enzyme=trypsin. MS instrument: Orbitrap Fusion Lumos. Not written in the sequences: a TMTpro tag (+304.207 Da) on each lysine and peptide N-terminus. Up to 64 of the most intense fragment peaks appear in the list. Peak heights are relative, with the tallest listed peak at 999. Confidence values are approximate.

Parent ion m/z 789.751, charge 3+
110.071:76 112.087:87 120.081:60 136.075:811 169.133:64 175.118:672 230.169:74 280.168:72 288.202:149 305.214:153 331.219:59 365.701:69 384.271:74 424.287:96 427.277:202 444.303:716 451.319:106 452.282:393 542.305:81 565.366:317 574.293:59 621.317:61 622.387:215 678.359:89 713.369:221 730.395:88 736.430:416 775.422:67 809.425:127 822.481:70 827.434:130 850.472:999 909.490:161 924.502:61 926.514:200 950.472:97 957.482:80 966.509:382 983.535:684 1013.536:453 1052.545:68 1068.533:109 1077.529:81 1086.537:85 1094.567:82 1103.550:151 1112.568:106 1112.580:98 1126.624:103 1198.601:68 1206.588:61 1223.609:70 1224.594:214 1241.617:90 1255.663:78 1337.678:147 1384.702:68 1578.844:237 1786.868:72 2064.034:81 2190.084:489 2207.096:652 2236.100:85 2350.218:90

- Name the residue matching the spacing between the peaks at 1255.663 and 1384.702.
  The gap is 129.039, which matches glutamate (E), residue mass 129.043.

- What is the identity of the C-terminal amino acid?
  R (arginine).

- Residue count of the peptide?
  Residues: 18.

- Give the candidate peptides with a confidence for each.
  FLGNNYLEEGPVGNDIRR (confident, 99%)

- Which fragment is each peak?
  112.087 (imm. R-NH3); 120.081 (imm. F); 136.075 (imm. Y); 175.118 (y1); 280.168 (y4²⁺); 305.214 (whole tag); 331.219 (y2); 365.701 (y6²⁺); 424.287 (a1); 427.277 (y3-NH3); 444.303 (y3); 452.282 (b1); 542.305 (y4-NH3); 565.366 (b2); 621.317 (y11²⁺); 622.387 (b3); 713.369 (y6-NH3); 730.395 (y6); 736.430 (b4); 822.481 (a5); 850.472 (b5); 909.490 (y8-NH3); 926.514 (y8); 966.509 (y9-NH3); 983.535 (y9); 1013.536 (b6); 1094.567 (y10-H2O); 1112.580 (y10); 1126.624 (b7); 1223.609 (y11-H2O); 1224.594 (y11-NH3); 1241.617 (y11); 1255.663 (b8); 1337.678 (y12-NH3); 1384.702 (b9)

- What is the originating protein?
  AMP deaminase 1 (Ampd1, Q3V1D3), residues 698 to 715.

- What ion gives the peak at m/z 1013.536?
  That peak, m/z 1013.536, is b6: the first 6 residues (FLGNNY), charge 1+.